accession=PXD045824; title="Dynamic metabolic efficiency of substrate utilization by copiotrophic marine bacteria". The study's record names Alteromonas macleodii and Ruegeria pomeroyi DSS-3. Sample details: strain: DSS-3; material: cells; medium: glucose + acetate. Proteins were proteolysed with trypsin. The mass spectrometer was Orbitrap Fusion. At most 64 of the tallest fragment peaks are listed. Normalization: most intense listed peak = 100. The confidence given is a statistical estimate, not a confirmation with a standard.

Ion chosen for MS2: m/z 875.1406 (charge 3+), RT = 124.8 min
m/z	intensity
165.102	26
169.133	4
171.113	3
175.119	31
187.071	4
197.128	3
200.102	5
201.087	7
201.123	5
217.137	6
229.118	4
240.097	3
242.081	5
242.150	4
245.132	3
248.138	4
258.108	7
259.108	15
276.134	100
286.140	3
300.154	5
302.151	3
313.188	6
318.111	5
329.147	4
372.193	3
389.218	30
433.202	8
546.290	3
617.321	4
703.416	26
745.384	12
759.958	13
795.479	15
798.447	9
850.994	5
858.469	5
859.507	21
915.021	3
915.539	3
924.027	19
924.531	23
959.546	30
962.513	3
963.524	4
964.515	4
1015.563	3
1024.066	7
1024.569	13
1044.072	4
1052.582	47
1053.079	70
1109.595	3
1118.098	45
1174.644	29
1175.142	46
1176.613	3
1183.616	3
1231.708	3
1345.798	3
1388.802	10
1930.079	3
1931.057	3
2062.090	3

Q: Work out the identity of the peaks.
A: 171.113 = int. GL, 175.119 = y_1, 187.071 = int. GE, 200.102 = int. QA, 201.123 = int. ID-CO, 217.137 = int. IM-CO, 229.118 = int. ID, 240.097 = int. EQ-H2O, 242.150 = int. QI, 245.132 = int. IM, 248.138 = a_2, 258.108 = int. EQ, 259.108 = b_2-NH3, 276.134 = b_2, 302.151 = int. IMG, 313.188 = int. QAL, 318.111 = int. MGE, 329.147 = int. AEQ, 372.193 = b_3-NH3, 389.218 = b_3, 703.416 = y_14 2+, 759.958 = y_15 2+, 795.479 = y_16 2+, 798.447 = y_8, 850.994 = y_17-NH3 2+, 859.507 = y_17 2+, 915.021 = y_18-H2O 2+, 924.027 = y_18 2+, 924.531 = y_18 2+ M+1, 959.546 = y_19 2+, 1015.563 = y_20-NH3 2+, 1024.066 = y_20 2+, 1024.569 = y_20 2+ M+1, 1044.072 = y_21-NH3 2+, 1052.582 = y_21 2+, 1053.079 = y_21 2+ M+1, 1109.595 = y_22-NH3 2+, 1118.098 = y_22 2+, 1174.644 = y_23 2+, 1175.142 = y_23 2+ M+1, 1388.802 = y_14-NH3

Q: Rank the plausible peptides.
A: FQIMGEAEQALPAGLLRPGAGLIDR - 99%
Probable co-eluting peptide: EAVEQYGSSDSGASLGDILGAALKGDN/3 at m/z 875.41, with 201.087 = b_2, 300.154 = b_3, 433.202 = y_4, 546.290 = y_5, 617.321 = y_6, 745.384 = y_8, 858.469 = y_9